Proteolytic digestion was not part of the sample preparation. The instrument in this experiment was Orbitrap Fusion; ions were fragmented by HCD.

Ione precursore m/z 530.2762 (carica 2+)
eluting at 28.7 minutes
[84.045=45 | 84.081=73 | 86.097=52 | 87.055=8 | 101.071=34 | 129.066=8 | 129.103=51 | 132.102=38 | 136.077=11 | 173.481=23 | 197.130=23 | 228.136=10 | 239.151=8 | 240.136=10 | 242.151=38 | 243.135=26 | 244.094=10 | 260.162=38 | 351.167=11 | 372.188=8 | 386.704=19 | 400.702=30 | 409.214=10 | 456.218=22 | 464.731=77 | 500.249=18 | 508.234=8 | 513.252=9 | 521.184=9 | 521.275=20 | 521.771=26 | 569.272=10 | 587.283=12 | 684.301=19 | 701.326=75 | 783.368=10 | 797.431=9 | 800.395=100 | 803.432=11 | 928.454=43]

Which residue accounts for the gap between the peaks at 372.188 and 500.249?
gap=128.061; residue=glutamine (Q); residue mass=128.059

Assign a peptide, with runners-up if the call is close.
* KQDQSNVQI, probability 0.99

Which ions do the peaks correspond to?
b7 800.395
b8²⁺ 464.731
b6 701.326
Imm-K-NH3 84.081
Imm-L/I 86.097
Imm-Q-NH3 84.045
b8 928.454
y1 132.102
y2 260.162
y2-H2O 242.151
Imm-Q 101.071
b7²⁺ 400.702
y2-NH3 243.135
b8-NH3²⁺ 456.218
p-H2O²⁺ 521.275
b6-NH3 684.301
b4 500.249
b5 587.283
b6²⁺ 351.167
int. VQ 228.136
b2-NH3 240.136
int. QD 244.094
b7-NH3 783.368
b5-H2O 569.272
b2-H2O 239.151
Imm-N 87.055
b3 372.188